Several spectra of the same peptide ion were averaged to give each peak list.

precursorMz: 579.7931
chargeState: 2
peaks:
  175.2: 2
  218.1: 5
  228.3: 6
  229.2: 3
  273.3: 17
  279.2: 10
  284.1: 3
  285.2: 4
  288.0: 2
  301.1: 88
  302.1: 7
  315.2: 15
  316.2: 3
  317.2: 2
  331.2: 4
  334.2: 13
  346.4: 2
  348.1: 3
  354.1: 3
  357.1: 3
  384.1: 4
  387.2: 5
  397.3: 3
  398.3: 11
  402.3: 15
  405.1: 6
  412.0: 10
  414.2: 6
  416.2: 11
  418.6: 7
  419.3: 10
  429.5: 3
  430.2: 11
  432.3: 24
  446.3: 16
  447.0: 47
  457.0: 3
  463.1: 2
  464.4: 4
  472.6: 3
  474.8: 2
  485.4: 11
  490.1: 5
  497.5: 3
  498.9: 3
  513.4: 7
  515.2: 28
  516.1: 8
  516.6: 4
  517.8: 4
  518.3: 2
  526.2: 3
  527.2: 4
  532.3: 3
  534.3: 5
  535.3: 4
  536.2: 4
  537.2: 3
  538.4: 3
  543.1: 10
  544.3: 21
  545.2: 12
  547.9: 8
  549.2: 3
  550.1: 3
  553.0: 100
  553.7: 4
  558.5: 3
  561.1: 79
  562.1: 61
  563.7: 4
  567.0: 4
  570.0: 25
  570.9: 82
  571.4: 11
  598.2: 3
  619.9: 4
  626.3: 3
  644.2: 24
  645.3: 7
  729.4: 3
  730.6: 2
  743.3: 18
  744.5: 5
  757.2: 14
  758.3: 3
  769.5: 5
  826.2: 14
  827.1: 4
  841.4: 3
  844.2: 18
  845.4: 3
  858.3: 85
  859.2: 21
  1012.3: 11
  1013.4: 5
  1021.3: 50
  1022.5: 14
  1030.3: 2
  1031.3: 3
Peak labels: 218.1 [y2 +AK] | 315.2 [y3 +P] | 402.3 [y4 +S] | 743.3 [y7 +VEI] | 858.3 [y8 +D] | 1021.3 [y9 +Y] | 301.1 [b2 +HY] | 416.2 [b3 +D] | 757.2 [b6 +VEI] | 844.2 [b7 +S] | 1012.3 [b9 +PA] | 384.1 [y4-H2O] | 826.2 [b7-H2O] | 515.2 [y5 or b4] | 644.2 [y6 or b5] | 570.9 [parent-H2O^2] | 758.3 [b6 iso1] | 827.1 [b7-H2O iso1] | 859.2 [y8 iso1] | 1013.4 [b9 iso1]
Sequences that fit:
* HYDVEISPAK (very high)
Monoisotopic mass: 1157.5717 Da | Protein: Trehalose-phosphatase (tps2, O14145) | Residues: 723-732 | Residues the ladder does not order: V4-I6

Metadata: This sample is of Schizosaccharomyces pombe origin. MS/MS fragmentation: CID. The fragment scans are low resolution (about ±0.5 m/z).